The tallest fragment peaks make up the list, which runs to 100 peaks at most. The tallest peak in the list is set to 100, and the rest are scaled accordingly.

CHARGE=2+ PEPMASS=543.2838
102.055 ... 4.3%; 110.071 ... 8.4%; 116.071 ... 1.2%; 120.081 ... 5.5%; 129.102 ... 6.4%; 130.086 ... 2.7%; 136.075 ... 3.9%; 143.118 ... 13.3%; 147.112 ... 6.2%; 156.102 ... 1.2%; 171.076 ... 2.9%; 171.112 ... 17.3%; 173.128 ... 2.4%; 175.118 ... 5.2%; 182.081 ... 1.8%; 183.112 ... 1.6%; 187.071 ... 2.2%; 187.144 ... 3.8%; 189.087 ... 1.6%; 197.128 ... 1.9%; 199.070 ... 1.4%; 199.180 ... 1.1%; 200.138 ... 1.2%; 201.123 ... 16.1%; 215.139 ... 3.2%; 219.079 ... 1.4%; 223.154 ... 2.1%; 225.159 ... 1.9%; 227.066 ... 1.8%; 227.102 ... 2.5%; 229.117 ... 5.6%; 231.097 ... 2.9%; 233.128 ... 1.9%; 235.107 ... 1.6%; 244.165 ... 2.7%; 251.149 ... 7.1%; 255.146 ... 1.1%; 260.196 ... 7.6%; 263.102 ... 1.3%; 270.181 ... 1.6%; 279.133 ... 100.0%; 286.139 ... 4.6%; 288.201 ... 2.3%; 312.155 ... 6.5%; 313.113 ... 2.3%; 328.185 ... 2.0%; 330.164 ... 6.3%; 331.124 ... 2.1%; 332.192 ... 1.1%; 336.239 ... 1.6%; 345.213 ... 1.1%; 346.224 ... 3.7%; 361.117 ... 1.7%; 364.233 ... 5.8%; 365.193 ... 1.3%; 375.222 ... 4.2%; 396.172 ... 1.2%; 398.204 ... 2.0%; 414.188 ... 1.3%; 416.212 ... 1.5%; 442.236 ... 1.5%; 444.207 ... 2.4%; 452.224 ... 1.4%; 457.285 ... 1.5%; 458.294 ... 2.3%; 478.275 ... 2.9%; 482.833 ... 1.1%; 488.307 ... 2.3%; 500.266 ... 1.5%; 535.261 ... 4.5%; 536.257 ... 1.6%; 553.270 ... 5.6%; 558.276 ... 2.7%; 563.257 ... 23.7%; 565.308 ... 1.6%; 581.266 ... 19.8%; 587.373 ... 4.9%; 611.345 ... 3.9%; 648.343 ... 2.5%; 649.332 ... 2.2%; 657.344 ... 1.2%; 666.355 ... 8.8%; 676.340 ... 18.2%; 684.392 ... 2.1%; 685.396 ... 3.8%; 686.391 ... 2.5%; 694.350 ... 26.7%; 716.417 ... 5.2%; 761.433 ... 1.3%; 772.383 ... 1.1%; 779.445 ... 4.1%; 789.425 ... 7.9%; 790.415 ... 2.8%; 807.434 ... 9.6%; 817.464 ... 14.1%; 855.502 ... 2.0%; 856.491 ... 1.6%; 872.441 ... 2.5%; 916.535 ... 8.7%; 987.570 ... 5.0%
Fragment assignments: a1 (102.055); immonium H (110.071); immonium Y (136.075); y1 (182.081); a2 (189.087); b2-H2O (199.070); int IH-CO (223.154); int IH (251.149); y2 (279.133); b3-H2O (313.113); b3 (331.124); int IHL (364.233); int NIH (365.193); a4 (416.212); b4 (444.207); int SNIH (452.224); int NIHL (478.275); a5 (553.270); b5-H2O (563.257); b5 (581.266); a6 (666.355); b6-H2O (676.340); b6 (694.350); b7-H2O (789.425); b7-NH3 (790.415); b7 (807.434)
Proposed peptides:
#1 ESNIHLIPY: confident, 99%
PTMs: none; Molecular formula: C50H76N12O15; Calculated monoisotopic mass: 1084.5553 Da; Precursor error: -2.1 ppm; Matched intensity: 51%; Precursor neutral mass: 1084.553 Da; Peptide ends: one end was not made by the enzyme

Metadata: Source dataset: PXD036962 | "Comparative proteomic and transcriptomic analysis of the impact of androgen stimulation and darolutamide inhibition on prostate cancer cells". The origin of the sample is Homo sapiens. Experimental condition: strain: VCaP; material: prostate cancer cell line. The protease here was trypsin. How were the spectra acquired? On Q Exactive Plus, using HCD.